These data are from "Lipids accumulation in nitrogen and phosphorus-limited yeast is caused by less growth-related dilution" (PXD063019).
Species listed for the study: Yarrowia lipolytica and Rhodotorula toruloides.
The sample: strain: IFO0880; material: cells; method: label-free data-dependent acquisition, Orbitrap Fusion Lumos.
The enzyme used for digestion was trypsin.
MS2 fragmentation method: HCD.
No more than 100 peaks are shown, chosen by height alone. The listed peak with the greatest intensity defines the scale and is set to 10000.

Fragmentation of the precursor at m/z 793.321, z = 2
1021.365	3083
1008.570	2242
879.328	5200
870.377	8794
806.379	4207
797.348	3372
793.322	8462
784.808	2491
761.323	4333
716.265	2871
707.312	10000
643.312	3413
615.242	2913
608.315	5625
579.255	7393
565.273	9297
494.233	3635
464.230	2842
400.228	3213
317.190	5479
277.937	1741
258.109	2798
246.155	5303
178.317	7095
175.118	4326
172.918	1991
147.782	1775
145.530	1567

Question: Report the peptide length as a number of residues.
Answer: 14 amino acid residues.

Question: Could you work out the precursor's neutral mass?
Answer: M = (m/z − 1.00728) × 2 = 1584.627 Da.

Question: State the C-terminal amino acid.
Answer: Arginine (R).

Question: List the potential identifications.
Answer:
1. ADAVHAC(+47.98)YQDM(+15.99)AAR (90%)

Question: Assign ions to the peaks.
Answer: y_1 = 175.118, y_2 = 246.155, y_3 = 317.190, y_4 = 464.230, y_5 = 579.255, y_6 = 707.312, y_7 = 870.377, y_8 = 1021.365, y_10(2+) = 615.242, b_3 = 258.109, b_5 = 494.233, b_6 = 565.273, b_7 = 716.265, b_8 = 879.328, y_4-CH4SO = 400.228, y_6-CH4SO = 643.312, y_7-CH4SO = 806.379, parent-CH4SO(2+) = 761.323, parent-NH3(2+) = 784.808, parent(2+) = 793.322

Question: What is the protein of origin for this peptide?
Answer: 60S ribosomal protein L20 (Rt10032_c15g5478, A0A511KM84, Rhodotorula toruloides), residues 100 to 113 (not unique: other genes encoding it, 1).

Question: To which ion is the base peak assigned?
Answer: Ion: y_6. m/z: 707.312. Corresponds to the last 6 residues (QDMAAR), charge 1+.

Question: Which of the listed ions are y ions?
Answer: y1, y2, y3, y4, y5, y6, y7, y8 and y10.